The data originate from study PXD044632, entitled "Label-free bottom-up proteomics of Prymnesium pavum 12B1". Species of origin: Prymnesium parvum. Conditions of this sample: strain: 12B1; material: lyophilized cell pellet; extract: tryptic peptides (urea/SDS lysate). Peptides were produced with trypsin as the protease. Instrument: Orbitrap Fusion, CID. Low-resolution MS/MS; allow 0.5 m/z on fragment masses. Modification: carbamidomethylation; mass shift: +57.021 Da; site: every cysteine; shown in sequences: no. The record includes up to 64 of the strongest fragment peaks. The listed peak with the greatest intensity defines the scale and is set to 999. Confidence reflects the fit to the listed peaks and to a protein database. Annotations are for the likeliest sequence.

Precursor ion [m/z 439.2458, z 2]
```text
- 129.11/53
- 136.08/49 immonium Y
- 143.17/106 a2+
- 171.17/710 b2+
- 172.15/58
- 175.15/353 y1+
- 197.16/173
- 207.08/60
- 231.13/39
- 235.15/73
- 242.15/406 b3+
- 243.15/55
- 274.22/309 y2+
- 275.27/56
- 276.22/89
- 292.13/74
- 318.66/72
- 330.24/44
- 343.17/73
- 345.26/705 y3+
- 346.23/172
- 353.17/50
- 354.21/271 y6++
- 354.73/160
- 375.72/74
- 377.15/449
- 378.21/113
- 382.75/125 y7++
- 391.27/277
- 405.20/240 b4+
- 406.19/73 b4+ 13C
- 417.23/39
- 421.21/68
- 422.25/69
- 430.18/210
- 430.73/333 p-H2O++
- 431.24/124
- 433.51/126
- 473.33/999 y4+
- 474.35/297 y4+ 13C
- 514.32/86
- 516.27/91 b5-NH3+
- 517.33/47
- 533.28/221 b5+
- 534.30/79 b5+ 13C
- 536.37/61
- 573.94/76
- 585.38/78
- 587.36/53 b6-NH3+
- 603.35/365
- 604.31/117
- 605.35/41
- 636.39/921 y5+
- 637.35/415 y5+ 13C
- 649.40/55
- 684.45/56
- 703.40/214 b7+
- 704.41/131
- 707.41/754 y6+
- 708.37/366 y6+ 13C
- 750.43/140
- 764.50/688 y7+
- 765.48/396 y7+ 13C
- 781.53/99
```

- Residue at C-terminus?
  That is arginine (R).

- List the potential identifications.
  LGAYQAVR (99%)

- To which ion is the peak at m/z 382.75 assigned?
  m/z 382.75: y7++, the last 7 residues (GAYQAVR), charge 2+.

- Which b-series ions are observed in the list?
  b2, b3, b4, b5 and b7.